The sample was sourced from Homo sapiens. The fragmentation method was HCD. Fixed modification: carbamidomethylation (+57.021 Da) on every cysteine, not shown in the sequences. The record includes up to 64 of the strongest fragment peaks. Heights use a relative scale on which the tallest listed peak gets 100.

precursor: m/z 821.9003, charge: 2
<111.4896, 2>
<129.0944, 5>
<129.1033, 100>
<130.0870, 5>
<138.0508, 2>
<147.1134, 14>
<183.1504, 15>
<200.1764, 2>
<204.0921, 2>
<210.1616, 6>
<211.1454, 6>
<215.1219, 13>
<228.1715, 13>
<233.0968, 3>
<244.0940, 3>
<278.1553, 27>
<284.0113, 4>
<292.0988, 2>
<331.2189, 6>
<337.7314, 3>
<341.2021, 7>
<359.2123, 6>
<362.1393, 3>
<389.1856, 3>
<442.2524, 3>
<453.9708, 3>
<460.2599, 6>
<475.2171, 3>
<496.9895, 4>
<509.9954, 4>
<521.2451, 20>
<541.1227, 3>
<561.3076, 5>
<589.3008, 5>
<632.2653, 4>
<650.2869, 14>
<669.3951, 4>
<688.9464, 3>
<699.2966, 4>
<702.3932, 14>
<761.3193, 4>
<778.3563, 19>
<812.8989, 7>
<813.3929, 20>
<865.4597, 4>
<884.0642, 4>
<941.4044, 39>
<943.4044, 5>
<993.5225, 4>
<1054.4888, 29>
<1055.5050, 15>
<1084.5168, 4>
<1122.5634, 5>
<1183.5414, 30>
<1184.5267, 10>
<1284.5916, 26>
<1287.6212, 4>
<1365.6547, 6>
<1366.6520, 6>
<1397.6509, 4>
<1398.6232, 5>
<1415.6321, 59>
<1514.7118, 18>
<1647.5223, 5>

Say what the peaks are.
129.1033	y1-H2O
130.0870	y1-NH3
147.1134	y1
200.1764	a2
210.1616	b2-H2O
211.1454	b2-NH3
228.1715	b2
233.0968	MT internal
244.0940	EN internal
278.1553	y2
331.2189	a3
341.2021	b3-H2O
359.2123	b3
362.1393	MTE internal
389.1856	y3-H2O
442.2524	b4-H2O
460.2599	b4
521.2451	y4
561.3076	a5
589.3008	b5
632.2653	y5-H2O
650.2869	y5
699.2966	y11-H2O^2
702.3932	b6
761.3193	y6-NH3
778.3563	y6
812.8989	precursor-H2O^2
813.3929	precursor-NH3^2
865.4597	b7
941.4044	y7
993.5225	b8
1054.4888	y8
1122.5634	b9
1183.5414	y9
1284.5916	y10
1365.6547	b11
1366.6520	b11+i
1398.6232	y11-NH3
1415.6321	y11
1514.7118	y12

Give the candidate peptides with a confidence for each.
- KVMTELYQENEMK | confident, 99%